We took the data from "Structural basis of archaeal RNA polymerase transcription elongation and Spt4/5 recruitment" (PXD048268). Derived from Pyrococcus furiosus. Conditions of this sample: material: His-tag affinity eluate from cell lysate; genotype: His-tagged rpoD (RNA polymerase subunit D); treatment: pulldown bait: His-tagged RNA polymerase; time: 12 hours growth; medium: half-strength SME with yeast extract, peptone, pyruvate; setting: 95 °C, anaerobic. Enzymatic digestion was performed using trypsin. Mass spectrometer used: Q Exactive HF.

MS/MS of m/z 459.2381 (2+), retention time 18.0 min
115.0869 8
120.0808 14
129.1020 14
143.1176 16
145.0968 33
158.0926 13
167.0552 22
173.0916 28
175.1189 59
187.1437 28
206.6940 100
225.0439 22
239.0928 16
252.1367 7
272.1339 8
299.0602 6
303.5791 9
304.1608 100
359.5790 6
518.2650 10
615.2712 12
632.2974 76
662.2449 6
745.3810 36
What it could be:
1. ATINVDER, probability 0.99
PTMs: none
Formula: C37H64N12O15
Calculated monoisotopic mass: 916.4614 Da
Mass error: +0.3 ppm
Explained intensity: 55%
Bonds covered: 4 of 7
Neutral mass: 916.462 Da
Residues the ladder does not order: A1-T2, N4-D6
Annotated peaks: 145.0968 a2+, 158.0926 y1-NH3+, 173.0916 b2+, 175.1189 y1+, 304.1608 y2+, 615.2712 y5-NH3+, 632.2974 y5+, 745.3810 y6+